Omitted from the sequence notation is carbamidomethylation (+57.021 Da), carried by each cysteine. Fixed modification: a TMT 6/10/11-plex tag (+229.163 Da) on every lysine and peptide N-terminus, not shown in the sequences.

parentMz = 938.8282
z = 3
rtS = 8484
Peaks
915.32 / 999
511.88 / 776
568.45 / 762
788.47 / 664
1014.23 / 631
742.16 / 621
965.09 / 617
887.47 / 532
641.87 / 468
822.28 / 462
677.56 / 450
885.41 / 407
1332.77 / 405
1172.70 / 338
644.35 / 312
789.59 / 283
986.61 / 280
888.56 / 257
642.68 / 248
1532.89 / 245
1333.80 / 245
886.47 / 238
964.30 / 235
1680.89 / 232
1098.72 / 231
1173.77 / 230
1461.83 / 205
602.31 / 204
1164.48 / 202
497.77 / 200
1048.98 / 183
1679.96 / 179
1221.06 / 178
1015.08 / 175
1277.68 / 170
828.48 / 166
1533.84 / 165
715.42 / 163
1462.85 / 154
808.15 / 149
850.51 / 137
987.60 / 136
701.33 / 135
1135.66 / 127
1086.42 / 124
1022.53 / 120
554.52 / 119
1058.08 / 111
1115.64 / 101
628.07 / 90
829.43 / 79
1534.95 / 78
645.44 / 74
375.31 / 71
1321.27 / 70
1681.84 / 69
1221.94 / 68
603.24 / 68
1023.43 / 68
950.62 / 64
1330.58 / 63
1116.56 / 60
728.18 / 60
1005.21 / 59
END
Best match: TTPDALGHLFAECGEVVSVNIISR [confident]
Mods: only the fixed ones
Molecular formula: C120[13C]4H201N32[15N]O39S
Precursor mass error: +1.5 ppm
Intensity explained: 84%
Cleavages seen: 18 of 23
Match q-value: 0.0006
Protein: Single-stranded TG1-3 DNA-binding protein (PAPYR_3937, A0ABQ8UKZ5)
Measured neutral mass: 2813.463 Da
Ion assignments: 375.31 y3, 602.31 y5, 701.33 y6, 788.47 y7, 887.47 y8, 986.61 y9, 1115.64 y10, 1172.70 y11, 1332.77 y12, 1461.83 y13, 1532.89 y14, 1679.96 y15, 1086.42 y20 2+, 644.35 b4, 715.42 b5, 828.48 b6, 885.41 b7, 1022.53 b8, 511.88 b8 2+, 1135.66 b9, 568.45 b9 2+, 641.87 b10 2+, 677.56 b11 2+, 742.16 b12 2+, 822.28 b13 2+, 850.51 b14 2+, 915.32 b15 2+, 964.30 b16 2+, 1014.23 b17 2+, 1164.48 b20 2+, 1221.06 b21 2+, 1005.21 b17-H2O 2+, 1048.98 b18-H2O 2+ or b18-NH3 2+, 603.24 y5 13C, 645.44 b4 13C, 789.59 y7 13C, 829.43 b6 13C, 886.47 b7 13C, 888.56 y8 13C, 987.60 y9 13C, 1023.43 b8 13C, 1116.56 y10 13C, 1173.77 y11 13C, 1333.80 y12 13C, 1462.85 y13 13C, 1533.84 y14 13C, 1680.89 y15 13C

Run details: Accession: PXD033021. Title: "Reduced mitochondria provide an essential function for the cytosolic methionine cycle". Sample species: Paratrimastix pyriformis. Sample conditions: material: cells; tmt channels: differential centrifugation subcellular fractions (LOPIT). Proteins were proteolysed with trypsin. Tandem mass spectra were obtained on Orbitrap Fusion by means of CID fragmentation. Fragments were measured at unit resolution, so match them within 0.5 m/z.